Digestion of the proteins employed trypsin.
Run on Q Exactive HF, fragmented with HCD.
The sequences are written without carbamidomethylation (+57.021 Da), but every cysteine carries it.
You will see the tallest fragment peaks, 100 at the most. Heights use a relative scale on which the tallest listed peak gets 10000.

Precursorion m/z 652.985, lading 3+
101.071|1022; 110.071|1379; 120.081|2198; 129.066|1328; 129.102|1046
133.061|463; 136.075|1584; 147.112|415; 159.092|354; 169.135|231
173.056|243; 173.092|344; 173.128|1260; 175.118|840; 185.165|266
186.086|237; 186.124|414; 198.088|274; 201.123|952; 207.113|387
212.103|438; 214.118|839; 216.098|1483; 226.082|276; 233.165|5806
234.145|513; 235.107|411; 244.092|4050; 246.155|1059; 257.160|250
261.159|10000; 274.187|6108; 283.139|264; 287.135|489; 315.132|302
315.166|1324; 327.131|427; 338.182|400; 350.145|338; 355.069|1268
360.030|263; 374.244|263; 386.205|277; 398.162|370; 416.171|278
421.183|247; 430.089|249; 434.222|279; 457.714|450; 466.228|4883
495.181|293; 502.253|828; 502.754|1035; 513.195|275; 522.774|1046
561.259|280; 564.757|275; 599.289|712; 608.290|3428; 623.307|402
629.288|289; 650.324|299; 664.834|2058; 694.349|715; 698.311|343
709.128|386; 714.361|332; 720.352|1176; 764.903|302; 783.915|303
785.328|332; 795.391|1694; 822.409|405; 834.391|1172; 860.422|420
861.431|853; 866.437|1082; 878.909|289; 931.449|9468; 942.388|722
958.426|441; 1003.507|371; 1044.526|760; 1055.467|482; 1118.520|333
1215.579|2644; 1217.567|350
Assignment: AGDATNVIPDHATAYADVR
Probability correct: 99%
Modified residues: none | Chemical formula: C83H129N25O30 | Monoisotopic mass: 1955.9337 Da | Explained intensity: 40% | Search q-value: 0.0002 | Precursor neutral mass: 1955.933 Da | Order not fixed by the main ion series: A1-G2, Y15-D17
Peak identities:
y1: 175.118
y2: 274.187
y5: 623.307
y6: 694.349
y7: 795.391
y8: 866.437
y9: 1003.507
y9^2: 502.253
y10: 1118.520
y11: 1215.579
y11^2: 608.290
y12^2: 664.834
y13^2: 714.361
b2: 129.066
b3: 244.092
b4: 315.132
b5: 416.171
b7: 629.288
y2-NH3: 257.160
y11-H2O^2: 599.289
b3-H2O: 226.082
b5-H2O: 398.162
b6-NH3: 513.195
b9-NH3: 822.409
a2: 101.071
a3: 216.098
a4: 287.135
TNV internal: 315.166
PDH internal: 350.145
ATNV internal: 386.205
PDHA internal: 421.183
immonium H: 110.071
immonium Y: 136.075
y9^2 M+1: 502.754